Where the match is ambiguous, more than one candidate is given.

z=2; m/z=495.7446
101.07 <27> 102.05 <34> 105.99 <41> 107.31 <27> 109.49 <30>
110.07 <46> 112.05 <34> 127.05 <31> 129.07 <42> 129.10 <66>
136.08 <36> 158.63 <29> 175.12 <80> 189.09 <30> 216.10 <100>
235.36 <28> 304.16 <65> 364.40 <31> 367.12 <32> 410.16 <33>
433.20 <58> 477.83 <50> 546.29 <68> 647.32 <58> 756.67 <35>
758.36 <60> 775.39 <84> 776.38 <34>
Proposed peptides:
#1 TNQTLEER, 99%
Modified residues: none | Molecular formula: C39H67N13O17 | Calculated mass: 989.4778 Da | Mass error: -3.2 ppm | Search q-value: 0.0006 | Observed mass: 989.475 Da | Stretches of unproven order: T1-N2, Q3-T4
Assigned peaks: imm(Q) at 101.07, imm(E) at 102.05, y1 at 175.12, b2 at 216.10, y2 at 304.16, y3 at 433.20, y4 at 546.29, y6-NH3 at 758.36, y6 at 775.39, y6 M+1 at 776.38

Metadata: Sample species: Arabidopsis thaliana. The sample: material: root culture anti-GFP immunoprecipitate; genotype: pMDS1-SHR (GFP negative control line). Proteins were cut into peptides with trypsin. MS used: Q Exactive.